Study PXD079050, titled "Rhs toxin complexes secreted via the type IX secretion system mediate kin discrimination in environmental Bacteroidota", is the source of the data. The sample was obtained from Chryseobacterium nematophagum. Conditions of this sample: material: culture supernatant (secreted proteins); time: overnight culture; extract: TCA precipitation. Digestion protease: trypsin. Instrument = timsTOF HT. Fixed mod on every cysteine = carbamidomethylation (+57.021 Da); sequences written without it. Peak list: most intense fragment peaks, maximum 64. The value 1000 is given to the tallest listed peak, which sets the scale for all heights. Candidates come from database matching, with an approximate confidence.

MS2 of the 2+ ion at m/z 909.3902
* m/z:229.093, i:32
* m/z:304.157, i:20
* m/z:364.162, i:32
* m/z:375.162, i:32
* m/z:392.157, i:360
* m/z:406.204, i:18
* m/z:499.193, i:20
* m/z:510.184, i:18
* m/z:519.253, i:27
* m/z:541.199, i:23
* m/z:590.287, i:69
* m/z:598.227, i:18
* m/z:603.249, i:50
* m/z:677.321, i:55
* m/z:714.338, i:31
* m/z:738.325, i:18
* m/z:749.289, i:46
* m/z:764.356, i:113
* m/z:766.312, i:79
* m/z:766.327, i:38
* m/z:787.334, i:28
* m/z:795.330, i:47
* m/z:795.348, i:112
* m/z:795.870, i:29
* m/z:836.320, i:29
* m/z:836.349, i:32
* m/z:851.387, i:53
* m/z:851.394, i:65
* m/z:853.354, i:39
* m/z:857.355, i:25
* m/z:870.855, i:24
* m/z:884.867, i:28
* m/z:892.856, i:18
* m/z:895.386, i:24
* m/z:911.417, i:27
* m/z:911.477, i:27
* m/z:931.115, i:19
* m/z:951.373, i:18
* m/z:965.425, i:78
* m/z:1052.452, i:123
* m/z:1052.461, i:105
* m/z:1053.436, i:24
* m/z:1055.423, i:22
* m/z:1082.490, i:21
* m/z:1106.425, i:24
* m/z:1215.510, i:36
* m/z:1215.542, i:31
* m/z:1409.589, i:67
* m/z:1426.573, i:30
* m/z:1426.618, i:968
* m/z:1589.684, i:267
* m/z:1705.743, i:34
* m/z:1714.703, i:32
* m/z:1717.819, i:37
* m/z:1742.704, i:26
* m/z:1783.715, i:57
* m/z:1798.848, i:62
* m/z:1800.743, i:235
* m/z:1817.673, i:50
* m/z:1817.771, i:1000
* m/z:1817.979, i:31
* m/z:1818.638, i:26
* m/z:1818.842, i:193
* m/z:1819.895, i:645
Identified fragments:
- b2, 229.093
- y2, 304.157
- a3, 364.162
- b3, 392.157
- y4, 519.253
- y5, 590.287
- b5, 603.249
- y6, 677.321
- a6, 738.325
- b6-NH3, 749.289
- y7, 764.356
- b6, 766.312
- y14++, 795.348
- b7-NH3, 836.320
- y8, 851.387
- b7, 853.354
- y9, 965.425
- y10, 1052.461
- y11, 1215.510
- y13-NH3, 1409.589
- y13, 1426.618
- y14, 1589.684
- parent, 1817.771
Peptide: NNYPNYSNSSSANTER 0.99
Elemental formula: C73H108N24O31
Precursor error: +2.5 ppm
Explained intensity: 61%
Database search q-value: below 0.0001
From protein: Competence protein ComL (D1632_17930, A0A3M7L835)
Organism: Chryseobacterium nematophagum
Residues whose order the peaks leave open: P4-N5, N13-T14, E15-R16